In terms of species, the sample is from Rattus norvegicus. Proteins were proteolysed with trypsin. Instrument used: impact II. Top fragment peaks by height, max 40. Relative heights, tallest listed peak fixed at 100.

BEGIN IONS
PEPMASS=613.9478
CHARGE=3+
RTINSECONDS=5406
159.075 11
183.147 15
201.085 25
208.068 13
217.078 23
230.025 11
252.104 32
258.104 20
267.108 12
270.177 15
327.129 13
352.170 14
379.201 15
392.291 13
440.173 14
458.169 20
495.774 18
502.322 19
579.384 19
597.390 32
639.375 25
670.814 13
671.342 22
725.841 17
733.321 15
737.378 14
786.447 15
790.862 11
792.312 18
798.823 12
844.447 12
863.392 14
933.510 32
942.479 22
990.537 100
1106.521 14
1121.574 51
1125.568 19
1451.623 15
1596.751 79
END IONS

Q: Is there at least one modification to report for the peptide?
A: No reportable modification.

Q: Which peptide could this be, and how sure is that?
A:
1. GGEGAESMMGFFHELLK: near certain

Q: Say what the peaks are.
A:
502.32,y4
639.38,y5
786.45,y6
933.51,y7
990.54,y8
495.77,y8 2+
1121.57,y9
1596.75,y14
863.39,y15 2+
725.84,y12-H2O 2+
201.09,internal AE
267.11,internal HE